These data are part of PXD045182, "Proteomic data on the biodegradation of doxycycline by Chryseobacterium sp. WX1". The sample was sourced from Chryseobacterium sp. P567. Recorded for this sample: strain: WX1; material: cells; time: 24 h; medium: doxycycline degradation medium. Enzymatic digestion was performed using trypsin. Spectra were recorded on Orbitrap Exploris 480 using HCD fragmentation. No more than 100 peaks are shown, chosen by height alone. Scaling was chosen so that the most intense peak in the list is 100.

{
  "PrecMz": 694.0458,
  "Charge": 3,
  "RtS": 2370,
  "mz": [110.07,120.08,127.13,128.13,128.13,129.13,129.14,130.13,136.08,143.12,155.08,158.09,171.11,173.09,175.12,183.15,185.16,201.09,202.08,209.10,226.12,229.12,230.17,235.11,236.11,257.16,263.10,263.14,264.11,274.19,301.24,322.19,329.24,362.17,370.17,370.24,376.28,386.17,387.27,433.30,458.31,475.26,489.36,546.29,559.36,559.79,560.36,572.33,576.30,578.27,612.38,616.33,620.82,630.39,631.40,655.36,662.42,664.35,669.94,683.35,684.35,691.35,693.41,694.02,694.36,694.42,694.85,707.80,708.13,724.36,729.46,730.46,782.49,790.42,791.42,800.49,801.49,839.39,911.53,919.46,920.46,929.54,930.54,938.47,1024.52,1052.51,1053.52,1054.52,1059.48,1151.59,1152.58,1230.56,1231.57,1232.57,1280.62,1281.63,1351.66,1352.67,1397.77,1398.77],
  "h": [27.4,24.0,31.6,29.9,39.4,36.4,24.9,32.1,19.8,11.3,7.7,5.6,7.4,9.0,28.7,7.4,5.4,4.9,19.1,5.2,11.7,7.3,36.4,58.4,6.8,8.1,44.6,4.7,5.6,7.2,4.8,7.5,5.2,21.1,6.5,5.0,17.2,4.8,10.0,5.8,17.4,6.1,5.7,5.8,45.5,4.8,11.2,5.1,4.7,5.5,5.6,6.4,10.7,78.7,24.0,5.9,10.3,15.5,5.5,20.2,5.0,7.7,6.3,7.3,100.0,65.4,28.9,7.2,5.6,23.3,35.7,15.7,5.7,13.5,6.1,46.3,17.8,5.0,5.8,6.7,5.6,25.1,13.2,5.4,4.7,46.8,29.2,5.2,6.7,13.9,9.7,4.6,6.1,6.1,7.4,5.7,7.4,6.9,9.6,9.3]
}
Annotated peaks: 175.12 y1, 274.19 y2, 387.27 y3, 458.31 y4, 559.36 y5, 630.39 y6, 729.46 y7, 800.49 y8, 929.54 y9, 1397.77 y14, 263.10 b2, 362.17 b3, 475.26 b4, 546.29 b5, 683.35 b6, 938.47 b9, 1052.51 b10, 1151.59 b11, 576.30 b11^2, 1280.62 b12, 1351.66 b13, 158.09 y1-17, 257.16 y2-17, 370.24 y3-17, 612.38 y6-18, 782.49 y8-18, 911.53 y9-18, 235.11 a2, 655.36 a6, 1024.52 a10, 143.12 int. AV-28, 155.08 int. AT-18, 171.11 int. AV, 173.09 int. AT, 201.09 int. EA, 209.10 int. AH, 229.12 int. VE, 322.19 int. IAH, 370.17 int. PSAN, 110.07 immonium H, 120.08 immonium F, 127.13 reporter ion, 128.13 reporter ion, 128.13 reporter ion, 129.13 reporter ion, 129.14 reporter ion, 130.13 reporter ion, 236.11 a2 13C, 264.11 b2 13C, 560.36 y5 13C, 631.40 y6 13C, 684.35 b6 13C, 730.46 y7 13C, 801.49 y8 13C, 930.54 y9 13C, 1053.52 b10 13C, 1054.52 b10 13C2, 1152.58 b11 13C, 1281.63 b12 13C, 1352.67 b13 13C, 1398.77 y14 13C
Assignment: DFVIAHPSANVEAVATALVR
Certainty: near certain
Could also be: nothing close
Molecular formula: C93H150N26O28; Precursor error: +2.1 ppm; Intensity explained: 67%